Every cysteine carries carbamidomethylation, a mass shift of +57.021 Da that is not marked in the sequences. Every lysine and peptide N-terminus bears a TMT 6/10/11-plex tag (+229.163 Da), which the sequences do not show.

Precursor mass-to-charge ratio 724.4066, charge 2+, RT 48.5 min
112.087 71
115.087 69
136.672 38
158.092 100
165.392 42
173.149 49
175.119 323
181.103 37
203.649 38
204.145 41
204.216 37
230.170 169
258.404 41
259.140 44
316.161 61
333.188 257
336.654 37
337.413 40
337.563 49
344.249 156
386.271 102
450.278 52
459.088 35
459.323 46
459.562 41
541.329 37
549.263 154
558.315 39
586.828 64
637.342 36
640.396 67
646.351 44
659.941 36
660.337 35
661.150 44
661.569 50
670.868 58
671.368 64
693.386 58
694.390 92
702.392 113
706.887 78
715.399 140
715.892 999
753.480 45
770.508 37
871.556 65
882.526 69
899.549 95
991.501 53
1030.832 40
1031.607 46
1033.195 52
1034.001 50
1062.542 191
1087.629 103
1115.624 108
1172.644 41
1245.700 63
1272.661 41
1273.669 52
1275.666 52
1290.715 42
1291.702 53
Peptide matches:
- RATVLESEGTR, probability 0.99
Monoisotopic mass: 1446.7993 Da; Mass error: -0.5 ppm; Explained intensity: 64%; Bond coverage: 7 of 10; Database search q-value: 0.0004; Order not shown by the fragments: T3-L5, S7-E8
Identified fragments:
* 112.087 = imm. R-NH3
* 158.092 = y1-NH3
* 175.119 = y1
* 230.170 = whole tag
* 259.140 = y2-NH3
* 316.161 = y3-NH3
* 333.188 = y3
* 386.271 = b1
* 450.278 = b6 2+
* 541.329 = b3-NH3
* 549.263 = y5
* 558.315 = b8 2+
* 586.828 = b9 2+
* 640.396 = b4-NH3
* 715.399 = parent-H2O 2+
* 715.892 = parent-NH3 2+
* 753.480 = b5-NH3
* 770.508 = b5
* 871.556 = a6
* 882.526 = b6-NH3
* 899.549 = b6
* 991.501 = y9
* 1062.542 = y10
* 1087.629 = a8
* 1115.624 = b8
* 1172.644 = b9

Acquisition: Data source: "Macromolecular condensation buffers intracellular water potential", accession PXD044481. The material is from Mus musculus. Conditions of this sample: material: primary lung fibroblasts; tmt channels: control, hypoosmotic, hyperosmotic, low temperature, high temperature (duplicates) mixed in one run. Digestion was done with trypsin. How were the spectra acquired? On Q Exactive, using HCD.